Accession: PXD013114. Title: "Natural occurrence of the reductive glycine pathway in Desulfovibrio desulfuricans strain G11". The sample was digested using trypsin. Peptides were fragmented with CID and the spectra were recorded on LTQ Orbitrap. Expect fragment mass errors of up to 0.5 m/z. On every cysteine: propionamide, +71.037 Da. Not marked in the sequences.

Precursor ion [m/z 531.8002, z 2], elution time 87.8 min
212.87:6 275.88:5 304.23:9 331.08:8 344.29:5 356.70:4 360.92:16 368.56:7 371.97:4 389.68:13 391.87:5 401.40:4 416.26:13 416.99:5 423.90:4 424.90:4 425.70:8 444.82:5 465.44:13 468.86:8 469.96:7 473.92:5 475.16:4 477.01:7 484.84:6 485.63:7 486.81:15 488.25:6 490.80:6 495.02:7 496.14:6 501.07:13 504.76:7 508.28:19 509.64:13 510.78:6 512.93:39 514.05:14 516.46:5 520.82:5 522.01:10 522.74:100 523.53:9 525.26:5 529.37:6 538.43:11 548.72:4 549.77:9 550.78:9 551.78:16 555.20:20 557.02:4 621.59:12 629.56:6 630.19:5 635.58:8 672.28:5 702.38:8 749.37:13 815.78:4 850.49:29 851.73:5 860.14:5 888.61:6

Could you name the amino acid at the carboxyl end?
Arginine, R.

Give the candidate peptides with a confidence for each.
1) VLTQLFGER [secure, 99%]

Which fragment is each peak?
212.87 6 none
275.88 5 none
304.23 9 y(2)
331.08 8 none
344.29 5 none
356.70 4 none
360.92 16 none
368.56 7 none
371.97 4 none
389.68 13 none
391.87 5 none
401.40 4 none
416.26 13 none
416.99 5 none
423.90 4 none
424.90 4 none
425.70 8 y(7)++
444.82 5 none
465.44 13 none
468.86 8 none
469.96 7 none
473.92 5 none
475.16 4 none
477.01 7 none
484.84 6 none
485.63 7 none
486.81 15 none
488.25 6 none
490.80 6 none
495.02 7 none
496.14 6 none
501.07 13 none
504.76 7 none
508.28 19 y(4)
509.64 13 none
510.78 6 none
512.93 39 none
514.05 14 none
516.46 5 none
520.82 5 none
522.01 10 none
522.74 100 parent-H2O++
523.53 9 none
525.26 5 none
529.37 6 none
538.43 11 b(5)-NH3
548.72 4 none
549.77 9 none
550.78 9 none
551.78 16 none
555.20 20 b(5)
557.02 4 none
621.59 12 y(5)
629.56 6 none
630.19 5 none
635.58 8 none
672.28 5 none
702.38 8 b(6)
749.37 13 y(6)
815.78 4 none
850.49 29 y(7)
851.73 5 none
860.14 5 none
888.61 6 b(8)

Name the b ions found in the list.
b5, b6 and b8.